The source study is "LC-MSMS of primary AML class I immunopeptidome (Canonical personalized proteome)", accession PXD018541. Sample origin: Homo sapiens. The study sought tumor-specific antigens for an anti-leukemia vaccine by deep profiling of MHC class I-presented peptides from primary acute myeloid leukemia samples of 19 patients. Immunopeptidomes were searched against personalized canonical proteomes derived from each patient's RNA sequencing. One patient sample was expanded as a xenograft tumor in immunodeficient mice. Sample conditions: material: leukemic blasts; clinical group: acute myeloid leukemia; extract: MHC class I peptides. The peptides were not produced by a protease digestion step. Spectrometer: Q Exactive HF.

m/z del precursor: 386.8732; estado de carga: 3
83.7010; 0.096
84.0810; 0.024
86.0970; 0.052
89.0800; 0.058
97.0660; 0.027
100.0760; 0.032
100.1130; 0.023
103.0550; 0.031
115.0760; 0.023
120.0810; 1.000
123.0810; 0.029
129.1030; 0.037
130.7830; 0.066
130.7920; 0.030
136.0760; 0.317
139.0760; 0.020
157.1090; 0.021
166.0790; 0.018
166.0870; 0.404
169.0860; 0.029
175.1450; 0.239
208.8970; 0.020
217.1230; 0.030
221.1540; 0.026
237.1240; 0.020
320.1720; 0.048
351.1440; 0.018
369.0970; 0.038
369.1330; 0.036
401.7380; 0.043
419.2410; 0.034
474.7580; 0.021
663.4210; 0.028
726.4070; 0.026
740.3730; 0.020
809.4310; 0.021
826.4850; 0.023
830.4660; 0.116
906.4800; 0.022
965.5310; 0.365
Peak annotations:
166.0870  y1 +F
740.3730  y6
320.1720  b2 +RY
419.2410  b3 +V
830.4660  b7
726.4070  b6-NH3
120.0810  immonium F
136.0760  immonium Y
Best match: RYVPRASYF, probability 0.99
Mods: none
Formula: C55H79N15O13
Theoretical neutral mass: 1157.5982 Da
Share of listed intensity explained: 56%
Cleavages seen: 4 of 8
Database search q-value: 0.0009
Protein's organism: Homo sapiens
Precursor neutral mass: 1157.598 Da